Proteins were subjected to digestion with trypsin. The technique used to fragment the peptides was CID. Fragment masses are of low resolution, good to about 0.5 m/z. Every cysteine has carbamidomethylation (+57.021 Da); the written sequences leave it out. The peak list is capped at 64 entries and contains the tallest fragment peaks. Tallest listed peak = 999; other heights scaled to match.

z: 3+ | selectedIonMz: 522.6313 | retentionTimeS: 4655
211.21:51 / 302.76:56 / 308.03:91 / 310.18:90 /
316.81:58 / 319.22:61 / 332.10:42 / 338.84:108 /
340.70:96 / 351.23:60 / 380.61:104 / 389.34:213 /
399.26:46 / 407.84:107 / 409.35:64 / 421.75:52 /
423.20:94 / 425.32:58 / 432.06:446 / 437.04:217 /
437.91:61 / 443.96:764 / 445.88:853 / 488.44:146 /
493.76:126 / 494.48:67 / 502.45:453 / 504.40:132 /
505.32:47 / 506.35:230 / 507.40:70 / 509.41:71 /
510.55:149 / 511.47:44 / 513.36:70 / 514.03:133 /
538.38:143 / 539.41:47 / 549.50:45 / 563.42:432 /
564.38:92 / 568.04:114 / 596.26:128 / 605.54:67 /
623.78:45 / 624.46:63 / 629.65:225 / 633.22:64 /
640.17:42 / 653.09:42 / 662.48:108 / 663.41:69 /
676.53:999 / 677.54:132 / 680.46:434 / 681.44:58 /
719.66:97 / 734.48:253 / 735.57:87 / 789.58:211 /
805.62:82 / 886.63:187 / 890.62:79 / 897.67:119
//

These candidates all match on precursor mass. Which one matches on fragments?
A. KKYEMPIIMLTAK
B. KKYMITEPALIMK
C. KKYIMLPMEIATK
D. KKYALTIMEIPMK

Answer: A (KKYEMPIIMLTAK).

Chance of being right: 99%
Matched peaks: y3 319.22, y6²⁺ 338.84, b5²⁺ 340.70, b6²⁺ 389.34, b7-H2O²⁺ 437.04, y8²⁺ 443.96, b7²⁺ 445.88, b8²⁺ 502.45, y9²⁺ 509.41, b4 549.50, y5 563.42, y5 13C 564.38, b9²⁺ 568.04, b10²⁺ 624.46, b5-H2O 662.48, y6 676.53, y6 13C 677.54, b5 680.46, b5 13C 681.44, y12²⁺ 719.66, y7 789.58, y8 886.63, b7 890.62